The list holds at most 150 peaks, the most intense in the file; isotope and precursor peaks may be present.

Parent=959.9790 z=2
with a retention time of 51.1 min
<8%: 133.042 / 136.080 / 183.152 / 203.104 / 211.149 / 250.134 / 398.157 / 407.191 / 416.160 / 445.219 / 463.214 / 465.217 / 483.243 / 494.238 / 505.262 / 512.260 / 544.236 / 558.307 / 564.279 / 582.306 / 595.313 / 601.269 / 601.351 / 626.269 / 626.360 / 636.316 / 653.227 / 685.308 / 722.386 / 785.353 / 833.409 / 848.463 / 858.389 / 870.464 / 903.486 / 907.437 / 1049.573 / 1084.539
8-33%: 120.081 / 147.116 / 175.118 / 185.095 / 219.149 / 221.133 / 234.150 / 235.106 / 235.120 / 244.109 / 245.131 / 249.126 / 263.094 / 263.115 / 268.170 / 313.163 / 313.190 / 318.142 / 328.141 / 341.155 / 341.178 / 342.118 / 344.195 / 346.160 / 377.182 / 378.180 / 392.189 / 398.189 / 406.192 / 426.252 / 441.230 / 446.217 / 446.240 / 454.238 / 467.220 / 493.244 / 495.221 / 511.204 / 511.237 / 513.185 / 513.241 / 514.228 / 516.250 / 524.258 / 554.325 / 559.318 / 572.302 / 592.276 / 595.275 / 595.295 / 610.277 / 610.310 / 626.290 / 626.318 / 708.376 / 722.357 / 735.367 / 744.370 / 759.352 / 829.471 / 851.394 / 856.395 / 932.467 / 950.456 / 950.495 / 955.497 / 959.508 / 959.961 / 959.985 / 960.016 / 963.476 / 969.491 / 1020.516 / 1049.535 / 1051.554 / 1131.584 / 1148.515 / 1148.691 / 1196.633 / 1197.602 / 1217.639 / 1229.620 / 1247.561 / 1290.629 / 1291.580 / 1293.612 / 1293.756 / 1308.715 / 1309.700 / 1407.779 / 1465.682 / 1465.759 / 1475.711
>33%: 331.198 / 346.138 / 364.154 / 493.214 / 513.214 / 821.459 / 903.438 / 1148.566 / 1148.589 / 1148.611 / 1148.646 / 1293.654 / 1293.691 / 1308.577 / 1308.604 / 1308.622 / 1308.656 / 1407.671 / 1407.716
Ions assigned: 147.116 = y(1) +K, 234.150 = y(2) +S, 331.198 = y(3) +P, 446.217 = y(4) +D, 559.318 = y(5) +L, 722.386 = y(6) +Y, 950.495 = y(8) +VE, 1049.573 = y(9) +V, 1196.633 = y(10) +F, 1293.691 = y(11) +P, 1465.759 = y(13) +GD, 903.438 = y(16)^2+ +PGW, 211.149 = b(2) +IP, 268.170 = b(3) +G, 454.238 = b(4) +W, 626.290 = b(6) +GD, 969.491 = b(9) +PFV, 1197.602 = b(11) +VE, 313.190 = y(3)-H2O, 833.409 = y(7)-H2O, 932.467 = y(8)-H2O, 183.152 = a(2), 426.252 = a(4), 959.985 = p^2+, 120.081 = imm. F
Leading candidate: IPGWGDPFVVEYLDPSK, probability 0.90
Calculated monoisotopic mass: 1917.9513 Da
Precursor mass error: -4.1 ppm
Share of listed intensity explained: 18%
Cleavages seen: 14 of 16
Order not shown by the fragments: G5-D6, V10-E11

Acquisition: Sample details: organism: Vespa mandarinia; material: venom sac (female wasp); extract: acetone-precipitated protein, SDS-PAGE in-gel tryptic digest. The proteins were cleaved with trypsin. For these measurements the instrument was TripleTOF 5600+.